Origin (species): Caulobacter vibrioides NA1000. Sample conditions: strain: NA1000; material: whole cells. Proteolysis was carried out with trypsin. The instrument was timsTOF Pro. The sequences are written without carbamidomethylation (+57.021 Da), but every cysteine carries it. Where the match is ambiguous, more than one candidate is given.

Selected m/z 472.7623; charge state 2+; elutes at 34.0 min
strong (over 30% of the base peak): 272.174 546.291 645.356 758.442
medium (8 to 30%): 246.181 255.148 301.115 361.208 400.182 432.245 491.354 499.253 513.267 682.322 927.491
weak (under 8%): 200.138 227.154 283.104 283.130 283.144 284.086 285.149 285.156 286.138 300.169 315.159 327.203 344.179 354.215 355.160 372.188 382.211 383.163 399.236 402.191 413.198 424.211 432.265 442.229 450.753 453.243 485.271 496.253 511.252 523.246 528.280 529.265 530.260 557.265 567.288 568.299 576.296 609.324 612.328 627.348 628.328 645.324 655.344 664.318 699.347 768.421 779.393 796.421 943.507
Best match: WLVNADVK
Chance of being right: 99%
Modified residues: none | Elemental formula: C44H69N11O12 | Bond coverage: 6 of 7 | Protein: OmpW family outer membrane cation channel (ompW, A0A0H3C811) | Residues: 173-180 | Neutral mass: 943.510 Da | Peptide ends: one end was not made by the enzyme | Order taken from the database: V7-K8
Fragment matches: 645.356 (y6), 758.442 (y7), 546.291 (y5), 272.174 (a2), 400.182 (internal VNAD), 361.208 (y3), 246.181 (y2), 301.115 (internal NAD), 682.322 (b6-NH3), 432.245 (y4), 399.236 (b3), 300.169 (b2), 627.348 (y6-H2O), 528.280 (y5-H2O), 699.347 (b6), 327.203 (internal LVN), 529.265 (y5-NH3), 285.156 (internal VNA), 286.138 (internal ADV), 496.253 (b4-NH3), 628.328 (y6-NH3), 567.288 (b5-NH3), 344.179 (y3-NH3)